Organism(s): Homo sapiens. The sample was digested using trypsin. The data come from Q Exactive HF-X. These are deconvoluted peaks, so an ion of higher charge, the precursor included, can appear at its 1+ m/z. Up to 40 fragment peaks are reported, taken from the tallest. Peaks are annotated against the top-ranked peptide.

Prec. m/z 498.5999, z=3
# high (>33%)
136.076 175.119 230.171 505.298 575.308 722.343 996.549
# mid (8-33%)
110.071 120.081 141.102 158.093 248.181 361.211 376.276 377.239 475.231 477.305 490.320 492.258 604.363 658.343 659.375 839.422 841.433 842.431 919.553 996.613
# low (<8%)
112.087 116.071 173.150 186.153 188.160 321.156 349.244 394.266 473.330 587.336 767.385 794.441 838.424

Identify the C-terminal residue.
Lysine, i.e. K.

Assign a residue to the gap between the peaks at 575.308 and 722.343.
Here the gap is 147.035, a match for methionine (M) with oxidation with its residue mass of 147.035.

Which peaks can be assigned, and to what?
376.276 is y1 +K[+229.1629] | 490.320 is y2 +N | 604.363 is y3 +N | 361.211 is b1 +[+229.1629]-M | 575.308 is b3 +VD | 722.343 is b4 +M[+15.9949] | 587.336 is y3-17 | 658.343 is b4-64 | 230.171 is cleaved tag

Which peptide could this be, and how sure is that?
[+229.1629]-MVDM[+15.9949]PANNK[+229.1629]
Chance of being right: 0.99
Not ruled out: none found